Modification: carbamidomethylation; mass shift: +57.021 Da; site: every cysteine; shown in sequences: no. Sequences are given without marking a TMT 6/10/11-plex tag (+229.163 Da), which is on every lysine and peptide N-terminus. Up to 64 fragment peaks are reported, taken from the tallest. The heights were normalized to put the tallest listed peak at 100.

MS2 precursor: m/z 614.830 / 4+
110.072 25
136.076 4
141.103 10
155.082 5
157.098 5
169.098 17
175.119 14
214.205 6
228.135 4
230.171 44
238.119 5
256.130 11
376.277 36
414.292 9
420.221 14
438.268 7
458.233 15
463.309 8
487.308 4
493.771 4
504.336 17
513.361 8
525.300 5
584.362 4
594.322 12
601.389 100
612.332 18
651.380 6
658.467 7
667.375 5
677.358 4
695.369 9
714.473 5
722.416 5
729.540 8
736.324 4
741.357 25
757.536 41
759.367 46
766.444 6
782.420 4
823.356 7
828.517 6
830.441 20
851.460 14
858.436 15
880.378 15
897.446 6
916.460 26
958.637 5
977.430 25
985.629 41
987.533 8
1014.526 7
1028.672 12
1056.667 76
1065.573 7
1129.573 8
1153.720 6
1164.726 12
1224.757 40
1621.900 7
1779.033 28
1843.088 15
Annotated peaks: 175.119 = y1, 420.221 = y4, 736.324 = y7, 823.356 = y8, 880.378 = y9, 977.430 = y10, 658.467 = b2, 757.536 = b3, 985.629 = b5, 1056.667 = b6, 1153.720 = b7, 1224.757 = b8, 729.540 = a3, 1028.672 = a6, 238.119 = internal PAS-H2O, 256.130 = internal PAS, 230.171 = whole tag
Best hit: KAVPMAPAPASPGSSNDSSAR
Probability correct: 0.99
Modifications: only the fixed ones
Chemical formula: C98[13C]8H176N28[15N]2O34S
Theoretical neutral mass: 2455.2895 Da
Matched intensity: 37%
Backbone bonds with an ion: 12 of 20
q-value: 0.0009

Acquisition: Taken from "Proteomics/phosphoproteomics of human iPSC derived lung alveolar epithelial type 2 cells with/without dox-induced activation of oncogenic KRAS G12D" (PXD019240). The biological source of the sample is Homo sapiens. Protein digestion was performed with trypsin. Spectrometer: Q Exactive HF-X. Charge deconvolution was applied to those fragments whose charge was readable.